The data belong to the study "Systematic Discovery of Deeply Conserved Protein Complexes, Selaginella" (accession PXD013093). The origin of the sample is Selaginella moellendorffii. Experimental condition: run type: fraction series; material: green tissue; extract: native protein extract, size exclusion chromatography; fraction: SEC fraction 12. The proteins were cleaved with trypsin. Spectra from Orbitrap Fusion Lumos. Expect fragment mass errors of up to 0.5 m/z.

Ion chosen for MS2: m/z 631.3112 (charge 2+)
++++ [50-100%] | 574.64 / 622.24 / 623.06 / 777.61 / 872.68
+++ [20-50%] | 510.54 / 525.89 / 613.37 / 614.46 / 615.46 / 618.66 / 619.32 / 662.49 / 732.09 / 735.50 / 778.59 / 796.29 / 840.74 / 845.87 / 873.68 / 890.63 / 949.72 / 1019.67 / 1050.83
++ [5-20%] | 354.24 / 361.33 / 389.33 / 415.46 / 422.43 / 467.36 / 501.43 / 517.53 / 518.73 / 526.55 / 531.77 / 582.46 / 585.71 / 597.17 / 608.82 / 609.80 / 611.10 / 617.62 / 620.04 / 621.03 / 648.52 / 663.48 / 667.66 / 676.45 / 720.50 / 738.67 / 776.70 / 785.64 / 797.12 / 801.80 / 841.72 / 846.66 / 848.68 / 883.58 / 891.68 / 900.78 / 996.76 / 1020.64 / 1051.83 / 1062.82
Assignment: ELELDDDALTK
Certainty: 0.95
Other candidates: nothing close
PTMs: none; Theoretical neutral mass: 1260.6085 Da; Error: -0.5 ppm; Intensity explained: 31%; Bond coverage: 5 of 10; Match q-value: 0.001; Precursor neutral mass: 1260.608 Da; Order taken from the database: E1-L2, D6-A8, L9-K11
What each peak is:
* 622.24 = precursor-H2O++
* 777.61 = y7
* 890.63 = y8
* 510.54 = y9++
* 1019.67 = y9
* 778.59 = y7 13C
* 662.49 = y6
* 361.33 = y3
* 891.68 = y8 13C
* 354.24 = b3-H2O
* 1020.64 = y9 13C
* 582.46 = b5-H2O
* 389.33 = y7++
* 883.58 = b8-H2O
* 467.36 = b4-H2O
* 663.48 = y6 13C
* 996.76 = b9-H2O